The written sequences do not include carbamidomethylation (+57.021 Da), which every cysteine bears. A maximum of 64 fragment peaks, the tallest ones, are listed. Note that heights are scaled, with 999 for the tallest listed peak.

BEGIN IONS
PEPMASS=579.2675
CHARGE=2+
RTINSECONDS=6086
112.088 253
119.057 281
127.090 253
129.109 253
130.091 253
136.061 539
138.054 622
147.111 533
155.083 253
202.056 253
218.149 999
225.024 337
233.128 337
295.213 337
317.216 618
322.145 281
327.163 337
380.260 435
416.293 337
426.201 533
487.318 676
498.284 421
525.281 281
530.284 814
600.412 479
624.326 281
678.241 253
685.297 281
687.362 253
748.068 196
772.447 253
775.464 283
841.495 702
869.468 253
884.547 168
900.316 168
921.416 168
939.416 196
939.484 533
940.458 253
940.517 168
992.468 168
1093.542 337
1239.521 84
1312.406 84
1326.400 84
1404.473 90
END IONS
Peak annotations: 147.111 -> y1 +K; 218.149 -> y2 +A; 317.216 -> y3 +V; 416.293 -> y4 +V; 487.318 -> y5 +A; 600.412 -> y6 +L; 772.447 -> y8 +GD; 678.241 -> b7-64; 530.284 -> parent-98^2
Sequence: AM(ox)S(ph)GDLAVVAK
Conf.: 99%
Modified residues: oxidation on M2 and phosphorylation on S3 | Molecular formula: C45H81N12O19PS | Calculated monoisotopic mass: 1156.5199 Da | Mass error: +0.4 ppm | Bonds covered: 7 of 10 | Order taken from the database: A1-S3, G4-D5

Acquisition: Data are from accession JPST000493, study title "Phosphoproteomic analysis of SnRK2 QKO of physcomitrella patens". Conditions of this sample: organism: Physcomitrella patens. Protease: trypsin. Spectra from TripleTOF 5600.